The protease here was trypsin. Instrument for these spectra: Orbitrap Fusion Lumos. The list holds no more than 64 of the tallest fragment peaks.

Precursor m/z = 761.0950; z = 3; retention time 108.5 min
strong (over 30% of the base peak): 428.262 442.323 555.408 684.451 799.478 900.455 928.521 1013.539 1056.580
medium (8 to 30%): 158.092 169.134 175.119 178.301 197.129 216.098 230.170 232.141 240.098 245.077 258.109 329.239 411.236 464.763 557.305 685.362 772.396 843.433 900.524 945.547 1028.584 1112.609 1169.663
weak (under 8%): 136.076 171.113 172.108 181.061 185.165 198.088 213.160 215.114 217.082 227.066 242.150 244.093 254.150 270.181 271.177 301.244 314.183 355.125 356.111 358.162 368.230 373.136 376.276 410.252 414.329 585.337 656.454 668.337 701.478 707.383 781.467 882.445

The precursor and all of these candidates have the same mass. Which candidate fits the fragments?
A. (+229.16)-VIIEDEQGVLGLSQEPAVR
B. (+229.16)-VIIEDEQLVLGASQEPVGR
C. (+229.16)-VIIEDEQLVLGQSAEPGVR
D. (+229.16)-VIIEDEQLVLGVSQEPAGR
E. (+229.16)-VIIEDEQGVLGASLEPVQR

B, (+229.16)-VIIEDEQLVLGASQEPVGR. Totals of matched b and y ions: 8 for A, 18 for B, 15 for C, 14 for D and 8 for E.

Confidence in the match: 99%
Fragment matches:
175.119,y1
232.141,y2
428.262,y4
557.305,y5
685.362,y6
772.396,y7
843.433,y8
900.455,y9
1013.539,y10
1112.609,y11
329.239,b1
442.323,b2
555.408,b3
684.451,b4
799.478,b5
928.521,b6
1056.580,b7
1169.663,b8
158.092,y1-17
215.114,y2-17
314.183,y3-17
410.252,y4-18
411.236,y4-17
668.337,y6-17
882.445,y9-18
781.467,b5-18
301.244,a1
414.329,a2
656.454,a4
900.524,a6
1028.584,a7
169.134,int PV-28
171.113,int LG
185.165,int LV-28
197.129,int PV
198.088,int SQ-18
213.160,int LV
216.098,int SQ
217.082,int ED-28
227.066,int ED-18
240.098,int EQ-18
242.150,int QL
245.077,int ED
254.150,int PVG
258.109,int EQ
270.181,int VLG
355.125,int DEQ-18
358.162,int IED
373.136,int DEQ
230.170,tag ion